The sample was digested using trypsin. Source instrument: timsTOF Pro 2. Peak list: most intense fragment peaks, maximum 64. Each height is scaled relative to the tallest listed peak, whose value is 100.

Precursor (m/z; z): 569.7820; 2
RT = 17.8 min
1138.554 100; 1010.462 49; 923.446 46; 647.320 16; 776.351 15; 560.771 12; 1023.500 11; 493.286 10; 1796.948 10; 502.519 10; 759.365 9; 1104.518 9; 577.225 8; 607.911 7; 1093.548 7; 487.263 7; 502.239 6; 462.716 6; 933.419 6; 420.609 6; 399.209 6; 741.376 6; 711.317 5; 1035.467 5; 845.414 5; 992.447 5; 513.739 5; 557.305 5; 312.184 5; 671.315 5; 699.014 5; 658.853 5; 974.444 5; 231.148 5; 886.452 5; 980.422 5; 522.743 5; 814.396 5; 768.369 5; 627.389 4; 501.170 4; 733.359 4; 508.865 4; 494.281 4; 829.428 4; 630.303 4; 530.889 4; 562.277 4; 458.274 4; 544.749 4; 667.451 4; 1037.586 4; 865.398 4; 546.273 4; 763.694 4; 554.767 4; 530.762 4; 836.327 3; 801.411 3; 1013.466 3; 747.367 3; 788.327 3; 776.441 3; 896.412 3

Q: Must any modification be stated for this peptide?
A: Nope.

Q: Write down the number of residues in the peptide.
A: 9 amino acid residues.

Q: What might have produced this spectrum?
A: {"KSFETFSHR": "99%"}

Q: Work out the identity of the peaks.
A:
1138.55	precursor
1010.46	y(8)
923.45	y(7)
647.32	y(5)
560.77	precursor-18^2
399.21	y(3)
992.45	y(8)-18
312.18	y(2)
630.30	y(5)-17
546.27	y(4)

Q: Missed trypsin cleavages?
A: The peptide has 1, after K1.

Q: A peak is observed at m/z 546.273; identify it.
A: The peak at m/z 546.273 is the ion y(4), which here means the last 4 residues (FSHR), charge 1+.

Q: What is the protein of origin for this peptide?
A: Aldehyde dehydrogenase, dimeric NADP-preferring (ALDH3A1, P30838), residues 417 to 425.